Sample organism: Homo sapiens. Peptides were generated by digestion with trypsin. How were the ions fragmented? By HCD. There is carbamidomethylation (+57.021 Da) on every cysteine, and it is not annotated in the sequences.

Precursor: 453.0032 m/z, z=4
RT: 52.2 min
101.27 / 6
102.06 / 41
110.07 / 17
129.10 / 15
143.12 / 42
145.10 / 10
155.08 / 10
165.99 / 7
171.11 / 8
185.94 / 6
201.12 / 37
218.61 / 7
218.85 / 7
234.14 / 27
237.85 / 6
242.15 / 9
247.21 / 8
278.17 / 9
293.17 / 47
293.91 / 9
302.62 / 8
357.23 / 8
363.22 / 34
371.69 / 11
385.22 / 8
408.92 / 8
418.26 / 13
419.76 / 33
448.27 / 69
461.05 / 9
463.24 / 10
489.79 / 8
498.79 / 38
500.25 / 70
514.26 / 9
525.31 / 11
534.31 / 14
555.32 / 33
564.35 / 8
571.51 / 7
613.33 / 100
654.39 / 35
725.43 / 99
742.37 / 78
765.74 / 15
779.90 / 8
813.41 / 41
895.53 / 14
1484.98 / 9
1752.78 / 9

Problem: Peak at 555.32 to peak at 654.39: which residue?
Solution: Subtraction gives 99.07, which matches the residue mass of valine (V) (99.07).

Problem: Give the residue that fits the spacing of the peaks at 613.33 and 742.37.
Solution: Observed difference: 129.04. Matching residue: glutamate (E). Residue mass: 129.04.

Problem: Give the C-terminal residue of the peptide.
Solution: K, lysine.

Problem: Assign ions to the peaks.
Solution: E immonium 102.06, H immonium 110.07, y1-H2O 129.10, GI-CO internal 143.12, GI internal 171.11, a2 201.12, y2 234.14, GIA internal 242.15, y5^2 278.17, a3 357.23, y7^2 363.22, b6^2 371.69, b3 385.22, y4 418.26, y8^2 419.76, y9^2 448.27, y10-H2O^2 489.79, y10^2 498.79, b4 500.25, RDIE internal 514.26, y11-H2O^2 525.31, y11^2 534.31, y5 555.32, b5 613.33, y6 654.39, y7 725.43, b6 742.37, b7 813.41, y9 895.53

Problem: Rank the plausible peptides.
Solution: DLRDIEATGIAVHALSK, high, 99%

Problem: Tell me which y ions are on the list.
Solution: y2, y4, y5, y6, y7, y8, y9, y10 and y11.